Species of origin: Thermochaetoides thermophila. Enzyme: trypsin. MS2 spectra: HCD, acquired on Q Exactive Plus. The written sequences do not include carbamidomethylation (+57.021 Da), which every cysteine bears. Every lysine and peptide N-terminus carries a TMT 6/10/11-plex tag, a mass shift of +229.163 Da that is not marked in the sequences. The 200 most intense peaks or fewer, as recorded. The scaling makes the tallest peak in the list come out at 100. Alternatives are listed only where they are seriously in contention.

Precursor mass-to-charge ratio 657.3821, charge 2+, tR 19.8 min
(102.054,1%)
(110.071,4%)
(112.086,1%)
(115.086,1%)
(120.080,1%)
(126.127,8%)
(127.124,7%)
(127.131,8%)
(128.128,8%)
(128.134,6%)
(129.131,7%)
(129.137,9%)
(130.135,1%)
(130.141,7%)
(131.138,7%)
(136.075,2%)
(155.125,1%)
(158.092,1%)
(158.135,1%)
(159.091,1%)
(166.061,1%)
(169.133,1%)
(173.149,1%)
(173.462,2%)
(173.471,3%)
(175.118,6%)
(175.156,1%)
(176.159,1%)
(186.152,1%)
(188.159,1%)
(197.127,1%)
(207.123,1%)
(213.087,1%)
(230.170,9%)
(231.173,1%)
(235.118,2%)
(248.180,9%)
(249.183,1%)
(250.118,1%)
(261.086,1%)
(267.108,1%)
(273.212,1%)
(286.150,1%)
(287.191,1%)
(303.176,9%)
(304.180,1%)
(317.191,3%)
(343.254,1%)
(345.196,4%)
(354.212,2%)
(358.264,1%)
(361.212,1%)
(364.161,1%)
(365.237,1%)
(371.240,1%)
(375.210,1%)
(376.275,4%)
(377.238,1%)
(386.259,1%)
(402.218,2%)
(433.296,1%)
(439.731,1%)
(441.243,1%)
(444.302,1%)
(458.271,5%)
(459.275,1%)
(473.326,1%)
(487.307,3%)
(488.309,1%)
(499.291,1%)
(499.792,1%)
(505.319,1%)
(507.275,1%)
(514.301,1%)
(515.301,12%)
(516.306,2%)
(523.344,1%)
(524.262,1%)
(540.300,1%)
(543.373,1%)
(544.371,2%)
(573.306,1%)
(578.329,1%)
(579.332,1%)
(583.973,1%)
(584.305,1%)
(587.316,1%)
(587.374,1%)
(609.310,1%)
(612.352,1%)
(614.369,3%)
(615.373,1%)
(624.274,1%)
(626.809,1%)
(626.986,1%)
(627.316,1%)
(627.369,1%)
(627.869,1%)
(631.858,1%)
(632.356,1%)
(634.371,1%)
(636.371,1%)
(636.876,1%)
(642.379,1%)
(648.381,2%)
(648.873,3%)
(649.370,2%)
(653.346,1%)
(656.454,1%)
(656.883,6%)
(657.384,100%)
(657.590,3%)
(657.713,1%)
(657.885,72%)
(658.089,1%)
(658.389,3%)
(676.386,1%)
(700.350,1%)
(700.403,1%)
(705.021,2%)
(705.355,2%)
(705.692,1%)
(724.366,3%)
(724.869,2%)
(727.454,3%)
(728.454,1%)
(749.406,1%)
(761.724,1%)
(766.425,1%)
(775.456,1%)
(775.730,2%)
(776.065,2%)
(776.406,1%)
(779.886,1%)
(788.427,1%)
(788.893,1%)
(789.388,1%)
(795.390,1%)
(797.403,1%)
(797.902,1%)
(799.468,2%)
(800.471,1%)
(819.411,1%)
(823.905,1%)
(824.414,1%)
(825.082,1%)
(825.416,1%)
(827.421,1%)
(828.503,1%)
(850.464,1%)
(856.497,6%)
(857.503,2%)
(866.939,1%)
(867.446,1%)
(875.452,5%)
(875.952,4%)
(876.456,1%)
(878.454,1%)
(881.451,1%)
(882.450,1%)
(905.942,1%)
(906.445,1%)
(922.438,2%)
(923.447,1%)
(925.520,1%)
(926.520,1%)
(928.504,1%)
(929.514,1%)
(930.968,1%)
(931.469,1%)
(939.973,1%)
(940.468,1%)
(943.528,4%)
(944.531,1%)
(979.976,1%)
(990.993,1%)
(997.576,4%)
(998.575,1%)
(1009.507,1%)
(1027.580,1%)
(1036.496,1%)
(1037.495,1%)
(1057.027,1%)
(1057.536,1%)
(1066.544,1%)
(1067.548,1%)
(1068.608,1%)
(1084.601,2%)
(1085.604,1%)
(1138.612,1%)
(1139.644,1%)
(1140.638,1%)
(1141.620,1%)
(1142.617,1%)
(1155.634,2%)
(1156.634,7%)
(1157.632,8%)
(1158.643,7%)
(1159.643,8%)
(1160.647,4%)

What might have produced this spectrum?
- GVEVLESPVR (99%)

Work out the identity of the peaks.
102.054 -> Imm-E | 112.086 -> Imm-R-NH3 | 126.127 -> reporter ion | 127.124 -> reporter ion | 127.131 -> reporter ion | 128.128 -> reporter ion | 128.134 -> reporter ion | 129.131 -> reporter ion | 129.137 -> reporter ion | 130.135 -> reporter ion | 130.141 -> reporter ion | 131.138 -> reporter ion | 158.092 -> y1-NH3 | 175.118 -> y1 | 230.170 -> tag ion | 231.173 -> tag ion isotope | 287.191 -> b1 | 354.212 -> y3-NH3 | 358.264 -> a2 | 371.240 -> y3 | 386.259 -> b2 | 441.243 -> y4-NH3 | 458.271 -> y4 | 459.275 -> y4 isotope | 487.307 -> a3 | 488.309 -> a3 isotope | 515.301 -> b3 | 516.306 -> b3 isotope | 587.316 -> y5 | 614.369 -> b4 | 615.373 -> b4 isotope | 648.381 -> precursor-H2O^2+ | 648.873 -> precursor-NH3^2+ | 649.370 -> precursor-NH3^2+ isotope | 657.384 -> precursor^2+ | 657.885 -> precursor^2+ isotope | 658.389 -> precursor^2+ 2nd isotope | 700.403 -> y6 | 727.454 -> b5 | 728.454 -> b5 isotope | 799.468 -> y7 | 800.471 -> y7 isotope | 828.503 -> a6 | 856.497 -> b6 | 857.503 -> b6 isotope | 925.520 -> b7-H2O | 926.520 -> b7-H2O isotope | 928.504 -> y8 | 929.514 -> y8 isotope | 943.528 -> b7 | 944.531 -> b7 isotope | 1027.580 -> y9 | 1139.644 -> b9 | 1140.638 -> b9 isotope

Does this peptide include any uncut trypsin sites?
No.

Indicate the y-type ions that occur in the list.
y1, y3, y4, y5, y6, y7, y8 and y9.

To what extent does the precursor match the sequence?
Theoretical m/z 657.3850; mass error -4.3 ppm.

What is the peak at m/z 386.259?
For m/z 386.259, the assignment is b2: the first 2 residues (GV), charge 1+.